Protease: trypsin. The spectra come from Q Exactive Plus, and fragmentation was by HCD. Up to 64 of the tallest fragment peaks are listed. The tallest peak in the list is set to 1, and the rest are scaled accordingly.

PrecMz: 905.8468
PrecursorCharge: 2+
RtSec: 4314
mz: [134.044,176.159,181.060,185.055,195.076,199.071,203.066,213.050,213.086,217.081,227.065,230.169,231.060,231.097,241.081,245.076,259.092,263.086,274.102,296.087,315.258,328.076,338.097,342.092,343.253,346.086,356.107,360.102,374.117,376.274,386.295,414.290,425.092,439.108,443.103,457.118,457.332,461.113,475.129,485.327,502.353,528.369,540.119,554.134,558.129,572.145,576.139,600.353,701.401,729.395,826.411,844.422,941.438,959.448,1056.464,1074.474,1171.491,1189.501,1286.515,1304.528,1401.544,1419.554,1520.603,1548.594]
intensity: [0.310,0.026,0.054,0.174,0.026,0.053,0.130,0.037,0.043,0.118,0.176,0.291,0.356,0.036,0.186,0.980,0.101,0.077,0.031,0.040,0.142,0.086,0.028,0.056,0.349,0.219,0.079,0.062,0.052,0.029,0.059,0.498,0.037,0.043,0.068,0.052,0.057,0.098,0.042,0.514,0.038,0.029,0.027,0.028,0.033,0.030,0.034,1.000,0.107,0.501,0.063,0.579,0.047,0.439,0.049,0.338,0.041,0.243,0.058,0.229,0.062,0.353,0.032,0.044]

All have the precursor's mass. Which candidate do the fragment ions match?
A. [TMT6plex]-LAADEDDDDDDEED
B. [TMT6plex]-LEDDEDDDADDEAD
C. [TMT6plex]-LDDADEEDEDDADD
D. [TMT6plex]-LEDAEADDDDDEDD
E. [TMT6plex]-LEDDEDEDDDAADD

Answer A: [TMT6plex]-LAADEDDDDDDEED. Series b and y, matched ions: 14 for A, 2 for B, 2 for C, 2 for D and 2 for E.

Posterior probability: 99%
Fragment ions:
134.044 → y1
263.086 → y2
343.253 → b1
414.290 → b2
485.327 → b3
600.353 → b4
729.395 → b5
844.422 → b6
959.448 → b7
1074.474 → b8
1189.501 → b9
1304.528 → b10
1419.554 → b11
1548.594 → b12
245.076 → y2-H2O
374.117 → y3-H2O
826.411 → b6-H2O
941.438 → b7-H2O
1056.464 → b8-H2O
1171.491 → b9-H2O
1286.515 → b10-H2O
1401.544 → b11-H2O
315.258 → a1
386.295 → a2
457.332 → a3
701.401 → a5
1520.603 → a12
203.066 → internal-DD-CO
231.060 → internal-DD
231.097 → internal-EE-CO
241.081 → internal-EE-H2O
259.092 → internal-EE
342.092 → internal-DED-H2O
346.086 → internal-DDD
360.102 → internal-DED
461.113 → internal-DDDD
475.129 → internal-DEDD
230.169 → tag ion